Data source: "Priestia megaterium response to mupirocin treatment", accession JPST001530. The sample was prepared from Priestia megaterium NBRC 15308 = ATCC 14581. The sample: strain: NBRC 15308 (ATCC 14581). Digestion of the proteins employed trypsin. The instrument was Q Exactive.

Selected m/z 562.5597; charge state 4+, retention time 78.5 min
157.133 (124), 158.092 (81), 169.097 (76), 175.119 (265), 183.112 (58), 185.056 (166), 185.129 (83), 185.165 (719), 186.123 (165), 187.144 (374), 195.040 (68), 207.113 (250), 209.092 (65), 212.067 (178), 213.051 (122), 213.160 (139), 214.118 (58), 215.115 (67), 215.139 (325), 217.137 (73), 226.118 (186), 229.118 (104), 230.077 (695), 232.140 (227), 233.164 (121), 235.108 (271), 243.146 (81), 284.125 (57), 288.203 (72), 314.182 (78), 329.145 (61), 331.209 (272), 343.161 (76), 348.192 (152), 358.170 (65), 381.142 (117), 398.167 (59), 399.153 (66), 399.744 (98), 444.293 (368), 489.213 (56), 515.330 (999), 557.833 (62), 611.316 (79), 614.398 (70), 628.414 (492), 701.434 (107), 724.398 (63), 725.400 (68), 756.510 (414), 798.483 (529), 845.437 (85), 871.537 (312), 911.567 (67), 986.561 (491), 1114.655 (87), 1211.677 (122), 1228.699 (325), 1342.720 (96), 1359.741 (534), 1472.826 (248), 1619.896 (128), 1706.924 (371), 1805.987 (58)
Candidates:
  VLDNVSFIMNKDDKIALVGR [99%]
PTMs: none
Formula: C99H167N27O30S
Monoisotopic mass: 2246.2093 Da
Precursor error: +0.2 ppm
Bond coverage: 17 of 19
Peak labels: 515.330 -> y5, 185.165 -> a2, 230.077 -> internal-DN, 1359.741 -> y12, 628.414 -> y6, 986.561 -> y9, 756.510 -> y7, 1706.924 -> y15, 444.293 -> y4, 1228.699 -> y11, 871.537 -> y8, 331.209 -> y3, 235.108 -> internal-SF, 175.119 -> y1, 207.113 -> internal-SF-CO, 1472.826 -> y13, 232.140 -> y2, 186.123 -> internal-NV-CO, 348.192 -> internal-SFI, 213.160 -> b2, 1619.896 -> y14, 157.133 -> internal-IA-CO, 1211.677 -> y11-NH3, 229.118 -> internal-LD, 1342.720 -> y12-NH3, 1114.655 -> y10, 185.129 -> internal-IA, 243.146 -> internal-NK, 158.092 -> y1-NH3, 314.182 -> y3-NH3, 343.161 -> internal-LDN, 215.115 -> y2-NH3, 358.170 -> internal-NKD, 557.833 -> y10(2+), 329.145 -> internal-DNV, 214.118 -> internal-NV, 1805.987 -> y16, 489.213 -> internal-MNKD
Probably co-isolated: TLLPSLVINR [z=2] - 215.139 -> b2, 614.398 -> y5, 701.434 -> y6, 798.483 -> y7, 911.567 -> y8